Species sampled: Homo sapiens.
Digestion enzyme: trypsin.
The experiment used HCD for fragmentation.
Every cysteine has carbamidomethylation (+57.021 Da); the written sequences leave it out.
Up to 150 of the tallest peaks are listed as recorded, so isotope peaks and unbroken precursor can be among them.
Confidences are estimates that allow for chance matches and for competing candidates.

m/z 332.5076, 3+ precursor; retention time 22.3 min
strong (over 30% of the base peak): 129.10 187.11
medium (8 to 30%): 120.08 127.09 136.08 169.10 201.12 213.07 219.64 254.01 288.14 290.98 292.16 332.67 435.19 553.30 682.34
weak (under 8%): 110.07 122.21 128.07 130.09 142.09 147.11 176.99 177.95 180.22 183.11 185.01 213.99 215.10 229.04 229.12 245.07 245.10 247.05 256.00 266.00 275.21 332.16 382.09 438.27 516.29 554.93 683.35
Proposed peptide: DVVEDYKK, 99%
PTMs: none
Share of listed intensity explained: 44%
Bonds covered: 6 of 7
Source protein: Keratin, type II cytoskeletal 71 (KRT71, Q3SY84)
Location: 211-218
Organism: Homo sapiens
Observed mass: 994.501 Da
Fragment assignments:
- y1-H2O, 129.10
- y1-NH3, 130.09
- imm(Y), 136.08
- y1, 147.11
- a2, 187.11
- b2, 215.10
- y3++, 219.64
- y2, 275.21
- y3, 438.27
- y4, 553.30
- y5, 682.34